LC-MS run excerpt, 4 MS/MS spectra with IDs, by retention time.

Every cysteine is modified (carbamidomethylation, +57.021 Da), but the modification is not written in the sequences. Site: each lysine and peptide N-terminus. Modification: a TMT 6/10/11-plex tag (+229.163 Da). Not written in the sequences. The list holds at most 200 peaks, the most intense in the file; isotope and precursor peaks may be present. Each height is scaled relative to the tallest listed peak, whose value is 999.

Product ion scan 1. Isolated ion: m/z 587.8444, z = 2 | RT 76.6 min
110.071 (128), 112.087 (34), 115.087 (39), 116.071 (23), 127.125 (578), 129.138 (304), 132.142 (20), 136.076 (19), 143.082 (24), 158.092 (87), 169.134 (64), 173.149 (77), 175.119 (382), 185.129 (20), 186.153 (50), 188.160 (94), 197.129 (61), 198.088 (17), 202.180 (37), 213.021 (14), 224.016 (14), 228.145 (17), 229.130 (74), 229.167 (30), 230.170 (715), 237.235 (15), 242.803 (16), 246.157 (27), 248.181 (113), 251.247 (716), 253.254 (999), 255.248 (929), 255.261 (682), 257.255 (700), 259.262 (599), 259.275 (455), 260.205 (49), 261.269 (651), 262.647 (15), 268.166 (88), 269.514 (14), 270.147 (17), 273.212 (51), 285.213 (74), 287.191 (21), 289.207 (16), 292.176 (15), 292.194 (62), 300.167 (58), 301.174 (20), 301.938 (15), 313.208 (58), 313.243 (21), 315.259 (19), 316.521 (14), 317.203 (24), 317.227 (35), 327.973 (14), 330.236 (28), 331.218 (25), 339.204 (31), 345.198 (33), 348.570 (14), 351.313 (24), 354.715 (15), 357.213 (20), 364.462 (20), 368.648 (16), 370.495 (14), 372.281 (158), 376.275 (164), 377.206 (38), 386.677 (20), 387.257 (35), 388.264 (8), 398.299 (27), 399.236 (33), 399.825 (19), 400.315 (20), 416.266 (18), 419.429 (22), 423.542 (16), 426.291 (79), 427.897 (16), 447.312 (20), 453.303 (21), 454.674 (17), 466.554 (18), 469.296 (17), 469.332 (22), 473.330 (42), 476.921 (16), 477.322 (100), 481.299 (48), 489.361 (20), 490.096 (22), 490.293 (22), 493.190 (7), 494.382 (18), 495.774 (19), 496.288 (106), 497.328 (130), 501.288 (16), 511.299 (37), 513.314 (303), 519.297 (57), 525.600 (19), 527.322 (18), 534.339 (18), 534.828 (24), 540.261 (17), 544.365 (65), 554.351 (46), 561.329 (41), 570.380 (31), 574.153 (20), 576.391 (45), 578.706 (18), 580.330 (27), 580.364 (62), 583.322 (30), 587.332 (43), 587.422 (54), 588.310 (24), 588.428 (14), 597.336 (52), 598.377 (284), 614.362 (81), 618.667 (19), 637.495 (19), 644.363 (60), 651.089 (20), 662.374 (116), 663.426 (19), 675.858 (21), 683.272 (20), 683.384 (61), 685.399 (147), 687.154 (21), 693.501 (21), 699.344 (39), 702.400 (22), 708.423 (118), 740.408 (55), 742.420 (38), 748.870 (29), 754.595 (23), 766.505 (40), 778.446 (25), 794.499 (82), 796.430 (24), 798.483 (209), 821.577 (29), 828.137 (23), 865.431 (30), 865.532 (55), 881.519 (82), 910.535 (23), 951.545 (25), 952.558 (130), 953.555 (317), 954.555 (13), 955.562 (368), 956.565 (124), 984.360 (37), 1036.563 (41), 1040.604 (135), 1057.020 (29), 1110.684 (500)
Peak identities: y1 +R = 175.119; y2 +A = 246.157; y4 +VA = 416.266; y5 +P = 513.314; y6 +T = 614.362; y7 +A = 685.399; y8 +L = 798.483; b1 +M[Oxidation] = 377.206; b2 +L = 490.293; b3 +A = 561.329; b4 +T = 662.374; y1-NH3 = 158.092; y2-H2O = 228.145; y2-NH3 = 229.130; y3-NH3 = 300.167; y4-NH3 = 399.236; y5-NH3 = 496.288; y6-NH3 = 597.336; b2-CH4SO = 426.291; b3-CH4SO = 497.328; b4-CH4SO = 598.377; b4-H2O = 644.363; b6-CH4SO = 794.499; b7-CH4SO = 865.532; imm. R-NH3 = 112.087; cleaved tag = 230.170; tag reporter = 127.125; tag reporter = 129.138
Putative IDs:
- M[Oxidation]LATPVAAR [probable]
Modifications: oxidation on M1; Mass error: -0.0 ppm; Taxon: Mytilus galloprovincialis; Measured neutral mass: 1173.674 Da

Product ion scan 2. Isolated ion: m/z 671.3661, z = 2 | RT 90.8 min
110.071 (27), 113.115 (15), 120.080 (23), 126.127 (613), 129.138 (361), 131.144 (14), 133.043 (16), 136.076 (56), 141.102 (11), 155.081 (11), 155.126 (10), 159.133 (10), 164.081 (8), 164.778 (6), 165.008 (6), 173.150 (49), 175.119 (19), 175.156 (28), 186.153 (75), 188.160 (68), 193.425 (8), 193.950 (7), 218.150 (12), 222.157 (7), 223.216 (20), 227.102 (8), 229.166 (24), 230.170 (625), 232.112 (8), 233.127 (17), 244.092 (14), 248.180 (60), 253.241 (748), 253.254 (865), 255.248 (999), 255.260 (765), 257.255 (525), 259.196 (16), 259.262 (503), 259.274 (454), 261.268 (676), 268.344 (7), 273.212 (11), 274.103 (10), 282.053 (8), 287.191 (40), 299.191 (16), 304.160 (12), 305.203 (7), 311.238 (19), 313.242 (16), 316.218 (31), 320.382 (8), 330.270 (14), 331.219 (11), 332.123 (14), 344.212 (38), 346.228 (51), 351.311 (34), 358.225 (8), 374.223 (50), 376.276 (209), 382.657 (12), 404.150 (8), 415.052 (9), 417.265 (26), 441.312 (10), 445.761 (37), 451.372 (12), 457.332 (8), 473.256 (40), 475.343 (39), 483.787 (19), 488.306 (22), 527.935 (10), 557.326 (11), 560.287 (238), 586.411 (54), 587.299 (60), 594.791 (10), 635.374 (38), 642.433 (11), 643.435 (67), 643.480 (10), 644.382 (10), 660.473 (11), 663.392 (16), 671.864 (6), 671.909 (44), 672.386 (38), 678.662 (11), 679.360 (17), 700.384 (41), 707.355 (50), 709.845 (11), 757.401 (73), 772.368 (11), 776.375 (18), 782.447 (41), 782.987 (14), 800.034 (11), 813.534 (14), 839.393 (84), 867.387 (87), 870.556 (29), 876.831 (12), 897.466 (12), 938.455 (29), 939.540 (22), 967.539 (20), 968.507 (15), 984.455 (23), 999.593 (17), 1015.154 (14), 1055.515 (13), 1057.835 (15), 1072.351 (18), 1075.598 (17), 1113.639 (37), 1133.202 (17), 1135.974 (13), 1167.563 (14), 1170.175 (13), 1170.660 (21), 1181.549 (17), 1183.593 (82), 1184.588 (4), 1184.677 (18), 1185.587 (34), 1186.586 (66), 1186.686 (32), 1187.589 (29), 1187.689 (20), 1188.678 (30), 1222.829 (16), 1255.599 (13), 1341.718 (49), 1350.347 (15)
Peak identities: y1 +K = 376.276; y2 +V = 475.343; y3 +C = 635.374; y4 +F = 782.447; y5 +D = 897.466; y6 +A = 968.507; b1 +G = 287.191; b2 +S = 374.223; b4 +AD = 560.287; b5 +F = 707.355; b6 +C = 867.387; y2-H2O = 457.332; a1 = 259.196; a2 = 346.228; a3 = 417.265; a5 = 679.360; a6 = 839.393; p = 1341.718; imm. F = 120.080; imm. C(cam) = 133.043; cleaved tag = 230.170; tag reporter = 126.127; tag reporter = 129.138; tag reporter = 131.144
Putative IDs:
- GSADFCVK [probable]
Modifications: only the fixed ones; Mass error: +0.9 ppm; Taxon: Mytilus galloprovincialis; Measured neutral mass: 1340.718 Da
Probably co-isolated: NEGGLGPIK, charge 2, m/z 671.91; its peaks: b2 = 473.256; y3 = 586.411; b4 = 587.299; y4 = 643.435; b5 = 700.384; b6 = 757.401; y6 = 813.534; y7 = 870.556; b8 = 967.539

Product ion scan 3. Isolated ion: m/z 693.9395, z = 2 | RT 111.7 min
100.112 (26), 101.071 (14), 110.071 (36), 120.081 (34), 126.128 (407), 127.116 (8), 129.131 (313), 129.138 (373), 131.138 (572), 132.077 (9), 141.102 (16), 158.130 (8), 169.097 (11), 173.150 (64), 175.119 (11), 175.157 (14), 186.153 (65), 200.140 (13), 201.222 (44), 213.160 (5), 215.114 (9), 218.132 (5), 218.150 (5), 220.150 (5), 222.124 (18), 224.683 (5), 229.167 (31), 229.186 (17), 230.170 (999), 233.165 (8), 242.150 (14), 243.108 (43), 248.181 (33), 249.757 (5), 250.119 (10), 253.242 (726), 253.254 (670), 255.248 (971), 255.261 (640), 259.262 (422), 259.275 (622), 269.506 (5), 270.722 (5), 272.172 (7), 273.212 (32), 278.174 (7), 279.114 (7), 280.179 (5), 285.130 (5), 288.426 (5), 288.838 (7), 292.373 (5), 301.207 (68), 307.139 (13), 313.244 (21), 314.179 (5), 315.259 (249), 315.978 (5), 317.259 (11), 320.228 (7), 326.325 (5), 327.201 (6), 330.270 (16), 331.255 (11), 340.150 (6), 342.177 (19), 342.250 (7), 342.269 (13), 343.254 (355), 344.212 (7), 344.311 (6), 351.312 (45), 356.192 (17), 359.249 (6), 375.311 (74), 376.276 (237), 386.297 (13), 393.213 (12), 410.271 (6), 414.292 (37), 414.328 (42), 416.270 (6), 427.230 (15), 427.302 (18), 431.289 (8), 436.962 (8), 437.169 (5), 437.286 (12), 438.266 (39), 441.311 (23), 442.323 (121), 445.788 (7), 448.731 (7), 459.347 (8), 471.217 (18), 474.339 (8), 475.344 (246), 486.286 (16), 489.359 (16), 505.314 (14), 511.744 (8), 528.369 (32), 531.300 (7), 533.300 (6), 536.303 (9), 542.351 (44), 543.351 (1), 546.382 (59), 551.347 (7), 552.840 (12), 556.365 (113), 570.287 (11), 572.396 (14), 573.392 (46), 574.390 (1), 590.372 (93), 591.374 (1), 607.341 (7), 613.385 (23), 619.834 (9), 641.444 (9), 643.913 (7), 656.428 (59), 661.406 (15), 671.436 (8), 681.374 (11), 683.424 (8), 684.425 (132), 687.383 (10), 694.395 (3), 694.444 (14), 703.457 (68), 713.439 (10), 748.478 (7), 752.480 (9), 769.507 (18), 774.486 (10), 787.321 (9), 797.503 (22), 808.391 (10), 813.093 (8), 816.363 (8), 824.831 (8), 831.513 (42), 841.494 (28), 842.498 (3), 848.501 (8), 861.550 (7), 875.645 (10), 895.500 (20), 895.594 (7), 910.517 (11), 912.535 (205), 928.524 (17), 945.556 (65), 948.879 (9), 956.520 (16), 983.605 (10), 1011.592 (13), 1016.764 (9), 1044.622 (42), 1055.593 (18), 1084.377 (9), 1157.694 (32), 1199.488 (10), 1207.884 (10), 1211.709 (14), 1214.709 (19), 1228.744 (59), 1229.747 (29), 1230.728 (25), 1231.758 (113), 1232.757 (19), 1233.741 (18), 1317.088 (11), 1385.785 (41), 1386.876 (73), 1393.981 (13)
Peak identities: y1 +K = 376.276; y2 +V = 475.344; y3 +D = 590.372; y4 +L = 703.457; y5 +Q = 831.513; y6 +N = 945.556; y7 +V = 1044.622; b1 +L = 343.254; b2 +V = 442.323; b3 +N = 556.365; b4 +Q = 684.425; b5 +L = 797.503; b6 +D = 912.535; y1-NH3 = 359.249; y6-NH3 = 928.524; b6-NH3 = 895.500; a1 = 315.259; a2 = 414.328; a3 = 528.369; a4 = 656.428; p = 1386.876; int(VNQ) = 342.177; int(NQL) = 356.192; int(NQLD) = 471.217; imm. Q = 101.071; cleaved tag = 230.170; tag reporter = 126.128; tag reporter = 129.131; tag reporter = 129.138; tag reporter = 131.138; y3+i = 591.374
Putative IDs:
- LVNQLDVK [confident]
Modifications: only the fixed ones; Mass error: -0.3 ppm; Taxon: Mytilus galloprovincialis; Measured neutral mass: 1385.864 Da

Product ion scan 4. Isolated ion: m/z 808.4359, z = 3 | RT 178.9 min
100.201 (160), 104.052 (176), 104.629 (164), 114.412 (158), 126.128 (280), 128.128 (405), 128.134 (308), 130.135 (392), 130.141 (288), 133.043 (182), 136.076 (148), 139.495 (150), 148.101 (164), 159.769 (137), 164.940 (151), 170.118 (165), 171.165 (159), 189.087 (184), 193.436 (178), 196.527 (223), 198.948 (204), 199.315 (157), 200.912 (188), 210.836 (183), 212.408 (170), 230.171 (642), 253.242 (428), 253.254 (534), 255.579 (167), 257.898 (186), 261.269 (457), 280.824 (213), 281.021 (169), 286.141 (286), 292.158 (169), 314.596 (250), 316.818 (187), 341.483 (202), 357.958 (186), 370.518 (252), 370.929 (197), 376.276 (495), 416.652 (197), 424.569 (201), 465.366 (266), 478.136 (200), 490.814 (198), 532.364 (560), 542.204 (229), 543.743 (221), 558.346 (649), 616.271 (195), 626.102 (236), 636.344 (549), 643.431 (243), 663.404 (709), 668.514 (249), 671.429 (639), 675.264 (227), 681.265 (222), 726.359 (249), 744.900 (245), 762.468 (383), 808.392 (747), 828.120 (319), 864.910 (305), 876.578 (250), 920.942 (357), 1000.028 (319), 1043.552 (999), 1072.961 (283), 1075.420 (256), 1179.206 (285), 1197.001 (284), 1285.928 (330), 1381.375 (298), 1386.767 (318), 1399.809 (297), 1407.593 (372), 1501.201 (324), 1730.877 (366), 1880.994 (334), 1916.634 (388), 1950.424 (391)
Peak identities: y1 +K = 376.276; y3 +GV = 532.364; y4 +M = 663.404; y5 +V = 762.468; b4 = 558.346; b5 +I = 671.429; b8 +QED = 1043.552; a5 = 643.431; imm. M = 104.052; cleaved tag = 230.171; tag reporter = 126.128; tag reporter = 128.128; tag reporter = 128.134; tag reporter = 130.135; tag reporter = 130.141
Putative IDs:
- VGATIQEDMSEASLVMGVK [probable]
Modifications: only the fixed ones; Mass error: +0.2 ppm; Taxon: Mytilus galloprovincialis; Measured neutral mass: 2422.286 Da

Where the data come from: Sampled organism(s): Mytilus galloprovincialis. Experimental condition: material: oocytes; multiplexed conditions: seawater control, DMSO 1.5 M, ethylene glycol 1.5 M, each cryoprotectant with flash freezing or monitored slow freezing; fraction: 5. The proteins were cleaved with trypsin. Instrument for these spectra: LTQ Orbitrap Elite.